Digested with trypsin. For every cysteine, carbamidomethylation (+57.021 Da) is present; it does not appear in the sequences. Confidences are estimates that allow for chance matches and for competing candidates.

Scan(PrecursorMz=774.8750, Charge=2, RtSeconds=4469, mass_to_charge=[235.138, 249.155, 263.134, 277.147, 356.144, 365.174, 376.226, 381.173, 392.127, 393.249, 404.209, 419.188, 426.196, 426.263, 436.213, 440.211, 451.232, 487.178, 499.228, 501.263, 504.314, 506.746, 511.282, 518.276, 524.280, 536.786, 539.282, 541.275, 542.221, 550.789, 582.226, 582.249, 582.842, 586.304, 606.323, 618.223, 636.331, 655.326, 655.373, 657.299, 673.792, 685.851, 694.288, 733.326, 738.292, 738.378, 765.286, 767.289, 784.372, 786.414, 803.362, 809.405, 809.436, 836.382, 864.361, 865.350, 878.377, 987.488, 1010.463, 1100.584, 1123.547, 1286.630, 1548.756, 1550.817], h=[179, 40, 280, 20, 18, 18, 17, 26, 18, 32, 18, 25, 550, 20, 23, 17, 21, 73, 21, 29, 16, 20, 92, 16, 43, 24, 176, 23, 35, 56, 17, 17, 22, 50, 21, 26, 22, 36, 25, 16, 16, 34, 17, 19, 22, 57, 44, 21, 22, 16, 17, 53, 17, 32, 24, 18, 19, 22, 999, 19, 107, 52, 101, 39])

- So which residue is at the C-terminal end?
  K, that is, lysine.

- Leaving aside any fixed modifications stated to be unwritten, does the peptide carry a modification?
  None.

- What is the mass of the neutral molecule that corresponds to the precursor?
  Multiplying (m/z − 1.00728) by 2 gives a neutral mass of 1547.735 Da.

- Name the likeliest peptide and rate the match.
  YVYLPEEMMFVK [near certain, 99%]

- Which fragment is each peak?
  1010.463 y8
426.196 b3
263.134 b2
539.282 b4
1123.547 y9
1286.630 y10
765.286 internal PEEMMF
524.280 y4
655.326 y5
393.249 y3
618.223 internal PEEMM
636.331 b5
784.372 y6
356.144 internal PEE
392.127 internal EMM
376.226 y3-NH3

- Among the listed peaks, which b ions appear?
  b2, b3, b4 and b5.

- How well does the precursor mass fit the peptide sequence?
  Against the calculated m/z of 774.8775, the error is -3.2 ppm.

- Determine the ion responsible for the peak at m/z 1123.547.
  mz=1123.547; ion=y9; description=the last 9 residues (LPEEMMFVK), charge 1+

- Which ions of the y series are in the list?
  y3, y4, y5, y6, y8, y9 and y10.